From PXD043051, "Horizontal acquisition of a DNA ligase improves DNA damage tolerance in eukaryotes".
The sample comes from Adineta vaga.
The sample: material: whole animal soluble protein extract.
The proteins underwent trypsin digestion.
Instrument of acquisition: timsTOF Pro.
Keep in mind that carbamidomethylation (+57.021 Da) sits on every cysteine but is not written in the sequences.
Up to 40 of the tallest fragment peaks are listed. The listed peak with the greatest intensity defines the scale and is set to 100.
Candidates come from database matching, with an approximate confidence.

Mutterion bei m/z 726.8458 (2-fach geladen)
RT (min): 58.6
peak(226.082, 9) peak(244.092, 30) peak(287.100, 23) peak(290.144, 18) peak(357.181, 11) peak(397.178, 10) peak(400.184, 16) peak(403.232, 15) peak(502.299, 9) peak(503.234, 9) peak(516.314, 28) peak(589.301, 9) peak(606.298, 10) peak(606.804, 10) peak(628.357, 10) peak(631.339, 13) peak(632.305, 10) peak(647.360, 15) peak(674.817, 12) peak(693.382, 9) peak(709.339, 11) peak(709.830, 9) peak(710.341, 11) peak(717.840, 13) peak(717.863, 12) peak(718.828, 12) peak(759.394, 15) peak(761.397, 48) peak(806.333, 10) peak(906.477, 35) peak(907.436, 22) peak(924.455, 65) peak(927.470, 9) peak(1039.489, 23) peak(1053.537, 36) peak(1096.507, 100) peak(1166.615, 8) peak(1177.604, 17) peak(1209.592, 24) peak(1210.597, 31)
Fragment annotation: 290.144 [y2]; 403.232 [y3]; 516.314 [y4]; 647.360 [y5]; 761.397 [y6]; 924.455 [y7]; 1039.489 [y8]; 1096.507 [y9]; 1209.592 [y10]; 244.092 [b2]; 357.181 [b3]; 806.333 [b7]; 907.436 [y7-NH3]; 226.082 [b2-H2O]; 397.178 [b4-NH3]; 717.840 [precursor-H2O^2]; 1210.597 [y10 iso1]
Peptide call: NELGDYNMIIDR - 99%
Modified residues: none; Monoisotopic mass: 1451.6715 Da; Error: +3.8 ppm; Explained intensity: 60%; Residues the ladder does not order: N1-E2, D11-R12